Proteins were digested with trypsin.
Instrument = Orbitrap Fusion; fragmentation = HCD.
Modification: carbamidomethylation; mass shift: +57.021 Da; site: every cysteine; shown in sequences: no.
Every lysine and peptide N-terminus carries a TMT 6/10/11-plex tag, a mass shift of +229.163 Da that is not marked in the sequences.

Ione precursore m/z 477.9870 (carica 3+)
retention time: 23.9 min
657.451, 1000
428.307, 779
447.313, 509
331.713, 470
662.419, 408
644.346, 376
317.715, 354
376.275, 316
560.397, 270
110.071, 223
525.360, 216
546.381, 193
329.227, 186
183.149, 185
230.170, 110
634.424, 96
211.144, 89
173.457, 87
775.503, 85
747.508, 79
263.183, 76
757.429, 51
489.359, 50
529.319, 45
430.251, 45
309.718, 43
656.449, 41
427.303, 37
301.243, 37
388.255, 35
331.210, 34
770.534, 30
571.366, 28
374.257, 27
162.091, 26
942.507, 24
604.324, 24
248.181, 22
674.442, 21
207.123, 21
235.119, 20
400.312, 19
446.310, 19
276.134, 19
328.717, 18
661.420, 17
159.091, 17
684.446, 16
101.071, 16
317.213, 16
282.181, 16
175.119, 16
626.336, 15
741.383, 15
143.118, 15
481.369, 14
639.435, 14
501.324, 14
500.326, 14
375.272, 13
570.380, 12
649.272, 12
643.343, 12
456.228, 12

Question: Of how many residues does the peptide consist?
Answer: 9 residues long.

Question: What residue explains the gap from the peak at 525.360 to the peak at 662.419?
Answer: The separation is 137.059, consistent with histidine (H) at residue mass 137.059.

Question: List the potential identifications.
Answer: VVPHLPLAK (near certain)

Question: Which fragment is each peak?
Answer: 376.28 (y1+), 447.31 (y2+), 560.40 (y3+), 657.45 (y4+), 329.23 (y4++), 770.53 (y5+), 428.31 (b2+), 525.36 (b3+), 662.42 (b4+), 331.71 (b4++), 775.50 (b5+), 388.26 (b5++), 639.44 (y4-H2O+), 301.24 (a1+), 400.31 (a2+), 634.42 (a4+), 747.51 (a5+), 183.15 (internal-LP-CO), 207.12 (internal-PH-CO), 211.14 (internal-LP), 235.12 (internal-PH), 282.18 (internal-PLA), 110.07 (imm(H)), 230.17 (intact tag)
Further peaks fit a co-eluting peptide: AEVDLQGIK, charge 3, m/z 477.63; its peaks: 430.25 (b2+), 489.36 (y2+), 529.32 (b3+), 546.38 (y3+), 644.35 (b4+), 674.44 (y4+), 757.43 (b5+), 942.51 (b7+)